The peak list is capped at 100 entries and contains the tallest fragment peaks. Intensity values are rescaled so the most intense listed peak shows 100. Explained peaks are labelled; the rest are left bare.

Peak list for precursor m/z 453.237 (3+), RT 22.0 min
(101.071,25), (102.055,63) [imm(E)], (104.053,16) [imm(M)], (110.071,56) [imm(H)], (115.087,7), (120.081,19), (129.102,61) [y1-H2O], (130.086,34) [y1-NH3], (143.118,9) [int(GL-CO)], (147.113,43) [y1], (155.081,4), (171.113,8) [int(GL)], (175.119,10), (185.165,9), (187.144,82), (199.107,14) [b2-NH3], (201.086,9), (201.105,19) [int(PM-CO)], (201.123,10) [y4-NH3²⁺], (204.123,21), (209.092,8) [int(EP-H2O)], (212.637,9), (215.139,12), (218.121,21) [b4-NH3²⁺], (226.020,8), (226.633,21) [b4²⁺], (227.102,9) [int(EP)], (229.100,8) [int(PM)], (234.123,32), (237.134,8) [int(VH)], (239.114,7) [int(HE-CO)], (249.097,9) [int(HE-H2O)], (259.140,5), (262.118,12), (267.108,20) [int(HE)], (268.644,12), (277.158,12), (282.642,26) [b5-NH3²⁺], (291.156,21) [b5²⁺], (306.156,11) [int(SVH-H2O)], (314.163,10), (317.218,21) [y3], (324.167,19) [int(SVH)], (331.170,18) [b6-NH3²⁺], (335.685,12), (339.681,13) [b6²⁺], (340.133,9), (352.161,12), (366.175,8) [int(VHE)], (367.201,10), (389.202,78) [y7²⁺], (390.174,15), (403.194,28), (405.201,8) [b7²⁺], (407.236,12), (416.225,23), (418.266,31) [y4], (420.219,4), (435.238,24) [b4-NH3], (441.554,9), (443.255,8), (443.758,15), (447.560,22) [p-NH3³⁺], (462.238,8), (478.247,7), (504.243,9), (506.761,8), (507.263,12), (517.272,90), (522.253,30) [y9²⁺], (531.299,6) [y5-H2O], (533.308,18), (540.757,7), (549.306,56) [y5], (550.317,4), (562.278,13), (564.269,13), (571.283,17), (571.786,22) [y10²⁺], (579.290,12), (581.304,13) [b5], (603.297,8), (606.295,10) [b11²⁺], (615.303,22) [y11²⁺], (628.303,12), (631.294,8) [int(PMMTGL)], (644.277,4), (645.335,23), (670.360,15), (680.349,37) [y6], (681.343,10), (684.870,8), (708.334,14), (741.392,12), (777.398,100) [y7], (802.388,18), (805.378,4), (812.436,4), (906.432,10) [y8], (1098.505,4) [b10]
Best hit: KSVHEPMMTGLK (confident)
PTMs: none
Formula: C58H100N16O17S2
Explained intensity: 57%
Observed mass: 1356.689 Da

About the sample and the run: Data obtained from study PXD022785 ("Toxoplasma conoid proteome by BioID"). Sample origin: Toxoplasma gondii RH. The sample: strain: RH Δku80 TATi; material: tachyzoites; treatment: biotin; dose: 150 µM; time: 24 h; medium: ED1 medium in human foreskin fibroblasts; extract: streptavidin pulldown. Cleaved with trypsin. Spectrometer: Q Exactive.